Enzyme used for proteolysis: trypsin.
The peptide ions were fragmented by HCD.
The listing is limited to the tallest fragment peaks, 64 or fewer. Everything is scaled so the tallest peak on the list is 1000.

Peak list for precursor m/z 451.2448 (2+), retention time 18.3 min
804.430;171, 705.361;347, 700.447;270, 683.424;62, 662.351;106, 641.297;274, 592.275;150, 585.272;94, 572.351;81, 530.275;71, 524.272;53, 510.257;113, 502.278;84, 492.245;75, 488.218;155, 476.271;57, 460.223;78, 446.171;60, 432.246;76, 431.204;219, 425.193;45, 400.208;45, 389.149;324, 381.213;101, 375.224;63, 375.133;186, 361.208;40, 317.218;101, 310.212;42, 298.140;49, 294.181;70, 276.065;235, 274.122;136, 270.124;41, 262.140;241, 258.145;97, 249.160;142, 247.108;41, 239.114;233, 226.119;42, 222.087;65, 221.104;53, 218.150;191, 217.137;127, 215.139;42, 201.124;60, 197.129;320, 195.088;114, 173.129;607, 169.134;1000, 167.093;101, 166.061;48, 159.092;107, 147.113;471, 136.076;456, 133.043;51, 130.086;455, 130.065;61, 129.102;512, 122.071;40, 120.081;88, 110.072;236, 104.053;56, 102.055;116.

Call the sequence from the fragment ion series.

The precursor at m/z 451.2448, charge 2+, has a neutral mass of 900.475 Da.

Reading from the C-terminal end, the y series starts at water plus a proton (19.018):
y1 147.113: +128.095 = K
y2 218.150: +71.037 = A
y3 317.218: +99.068 = V
y4 432.246: +115.028 = D
y5 592.275: +160.029 = C(+57.02)
y6 705.361: +113.086 = L/I
y7 804.430: +99.069 = V
Remaining mass between the last y ion and MH+: 97.05 = P

b ladder from the N-terminus, baseline proton = 1.007:
b2 197.129: +196.122 = possibly P + V (order not shown)
b3 310.212: +113.083 = L/I
b5 585.272: +275.060 = possibly C(+57.02) + D (order not shown)
Delta (MH+ - H2O - last b): 298.20 = a gap, not read here

The sequence assigned to this spectrum is PVLC(+57.02)DVAK, and its computed mass is 900.474 Da. The mass differences alone cannot distinguish L from I.

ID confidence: 0.99
Peak assignments: {"169.134": "a2", "129.102": "y1-H2O", "147.113": "y1", "130.086": "y1-NH3", "705.361": "y6", "389.149": "LC(+57.02)D internal", "197.129": "b2", "218.150": "y2", "375.133": "C(+57.02)DV internal", "804.430": "y7", "488.218": "VLC(+57.02)D internal", "592.275": "y5", "317.218": "y3", "585.272": "b5", "432.246": "y4", "201.124": "y2-NH3", "446.171": "C(+57.02)DVA internal", "133.043": "immonium C(cam)", "310.212": "b3"}